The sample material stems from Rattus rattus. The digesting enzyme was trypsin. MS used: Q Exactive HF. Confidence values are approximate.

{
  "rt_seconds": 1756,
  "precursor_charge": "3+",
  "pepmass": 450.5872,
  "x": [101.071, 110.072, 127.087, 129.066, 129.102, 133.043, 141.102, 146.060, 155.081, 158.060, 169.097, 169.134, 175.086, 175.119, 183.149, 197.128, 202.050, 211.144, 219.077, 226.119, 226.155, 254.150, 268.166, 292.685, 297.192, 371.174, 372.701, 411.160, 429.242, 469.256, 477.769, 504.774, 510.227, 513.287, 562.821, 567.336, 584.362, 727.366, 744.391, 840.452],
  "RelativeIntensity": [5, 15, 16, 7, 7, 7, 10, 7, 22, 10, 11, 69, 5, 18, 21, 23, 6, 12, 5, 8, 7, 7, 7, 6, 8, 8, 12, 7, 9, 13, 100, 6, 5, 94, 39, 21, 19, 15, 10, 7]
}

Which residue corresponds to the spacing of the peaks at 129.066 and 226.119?
The match is proline (P): gap 97.053, residue mass 97.053.

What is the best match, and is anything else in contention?
AGPVAPLC(cam)PGRVR (secure, 99%)

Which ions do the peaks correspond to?
477.769,y8++
513.287,y9++
169.134,internal PV-CO
562.821,y10++
197.128,internal PV
155.081,internal GP
567.336,y5-NH3
183.149,internal PL-CO
584.362,y5
175.119,y1
127.087,internal GP-CO
727.366,y6-NH3
469.256,y8-NH3++
372.701,y6++
211.144,internal PL
169.097,internal AP
744.391,y6
141.102,internal AP-CO
429.242,y7++
371.174,internal PLC(cam)
226.119,b3
133.043,Imm-C(cam)
840.452,y7-NH3
254.150,internal GPV
129.066,b2
268.166,internal PVA
504.774,y9-NH3++
292.685,y5++
101.071,a2

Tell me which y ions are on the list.
y1, y5, y6, y7, y8, y9 and y10.

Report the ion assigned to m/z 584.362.
For m/z 584.362, the assignment is y5: the last 5 residues (PGRVR), charge 1+.